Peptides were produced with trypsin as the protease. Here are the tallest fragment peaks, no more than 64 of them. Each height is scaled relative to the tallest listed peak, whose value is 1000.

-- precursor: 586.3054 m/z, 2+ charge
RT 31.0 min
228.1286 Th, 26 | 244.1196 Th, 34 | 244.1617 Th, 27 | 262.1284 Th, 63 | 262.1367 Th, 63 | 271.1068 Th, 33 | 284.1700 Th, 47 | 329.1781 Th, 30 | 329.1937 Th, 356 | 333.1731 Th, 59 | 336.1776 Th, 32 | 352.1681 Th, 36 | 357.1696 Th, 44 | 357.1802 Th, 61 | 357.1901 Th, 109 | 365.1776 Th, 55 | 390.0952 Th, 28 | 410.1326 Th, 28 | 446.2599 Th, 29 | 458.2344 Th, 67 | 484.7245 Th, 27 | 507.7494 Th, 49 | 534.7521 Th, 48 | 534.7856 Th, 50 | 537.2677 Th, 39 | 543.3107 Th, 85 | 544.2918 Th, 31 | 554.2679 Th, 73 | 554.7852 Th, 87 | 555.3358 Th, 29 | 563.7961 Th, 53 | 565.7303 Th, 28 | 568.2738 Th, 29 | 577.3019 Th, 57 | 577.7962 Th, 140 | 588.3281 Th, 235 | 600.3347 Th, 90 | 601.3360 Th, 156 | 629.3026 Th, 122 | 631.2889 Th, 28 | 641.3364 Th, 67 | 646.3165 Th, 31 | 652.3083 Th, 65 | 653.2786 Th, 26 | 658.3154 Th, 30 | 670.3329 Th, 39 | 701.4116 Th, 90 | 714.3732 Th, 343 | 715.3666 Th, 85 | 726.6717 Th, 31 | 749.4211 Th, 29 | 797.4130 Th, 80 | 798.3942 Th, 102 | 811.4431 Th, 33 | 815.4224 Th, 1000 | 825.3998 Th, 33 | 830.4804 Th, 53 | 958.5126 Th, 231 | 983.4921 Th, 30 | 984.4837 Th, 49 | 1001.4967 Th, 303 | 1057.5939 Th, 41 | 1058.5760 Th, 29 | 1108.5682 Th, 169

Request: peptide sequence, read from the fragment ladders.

Given a precursor m/z of 586.3054 and a charge of 2+, the neutral mass equals 1170.596 Da.

The y ladder begins at 19.018 (water plus a proton) and is read from the C-terminus:
y2 262.1367: +243.1189 = a gap that fits D + K, or G + W, or R + S (order open)
y3 333.1731: +71.0364 = A
y4 446.2599: +113.0868 = L/I
y5 543.3107: +97.0508 = P
y6 600.3347: +57.0240 = G
y7 714.3732: +114.0385 = N
y8 815.4224: +101.0492 = T
y9 1001.4967: +186.0743 = W
Gap from the last y ion to MH+: 170.11 = L/I with the terminal +57.02

From a start of one proton (1.007), the b ions read from the N-terminal end:
b 357.1901: +356.1828 = a gap, not read here
b 458.2344: +101.0443 = T
b 629.3026: +171.0682 = a gap that fits G + N (order open)

Sequence with mass gaps: (+57.02)-LWTNGPLA{243.1189}. Mass does not tell L from I, so L stands for either.

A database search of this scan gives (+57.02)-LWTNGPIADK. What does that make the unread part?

DK accounts for the 243.1189 gap (calc. 243.122).
Its calculated mass is 1170.603 Da, and the precursor gives 1170.596.

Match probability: 0.85
Assignments:
815.4224  y8
329.1937  a2
714.3732  y7
1001.4967  y9
577.7962  precursor-NH3++
629.3026  b5
357.1901  b2
798.3942  y8-NH3
600.3347  y6
543.3107  y5
797.4130  y8-H2O
554.2679  b4-H2O
458.2344  b3
262.1367  y2
333.1731  y3
577.3019  precursor-H2O++
984.4837  y9-NH3
983.4921  y9-H2O
446.2599  y4